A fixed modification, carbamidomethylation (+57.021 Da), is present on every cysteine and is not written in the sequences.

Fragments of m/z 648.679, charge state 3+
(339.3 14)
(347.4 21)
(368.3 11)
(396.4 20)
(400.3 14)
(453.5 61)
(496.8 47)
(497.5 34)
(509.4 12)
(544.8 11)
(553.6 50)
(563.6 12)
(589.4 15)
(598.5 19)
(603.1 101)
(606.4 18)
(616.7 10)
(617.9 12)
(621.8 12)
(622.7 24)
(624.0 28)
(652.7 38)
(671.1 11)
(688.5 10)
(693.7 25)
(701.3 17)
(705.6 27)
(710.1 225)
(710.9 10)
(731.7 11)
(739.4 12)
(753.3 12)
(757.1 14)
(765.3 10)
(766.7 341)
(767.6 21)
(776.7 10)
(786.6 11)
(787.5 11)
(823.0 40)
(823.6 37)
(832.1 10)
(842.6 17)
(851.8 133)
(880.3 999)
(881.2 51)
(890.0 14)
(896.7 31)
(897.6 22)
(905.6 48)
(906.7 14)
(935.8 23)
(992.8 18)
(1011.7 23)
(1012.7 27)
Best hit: GQGGLLDVVLSPDFKQDR [very high]
Molecular formula: C85H138N24O28; Monoisotopic mass: 1943.0112 Da; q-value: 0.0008; Residues whose order the peaks leave open: G1-Q2, P12-D13, F14-R18
Explained peaks:
347.4 → y5++
496.8 → y8++
553.6 → y9++
603.1 → y10++
652.7 → y11++
710.1 → y12++
766.7 → y13++
823.0 → y14++
851.8 → y15++
880.3 → y16++
905.6 → y7+
906.7 → y7+ M+1

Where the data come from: The proteins underwent trypsin digestion. Expect fragment mass errors of up to 0.5 m/z.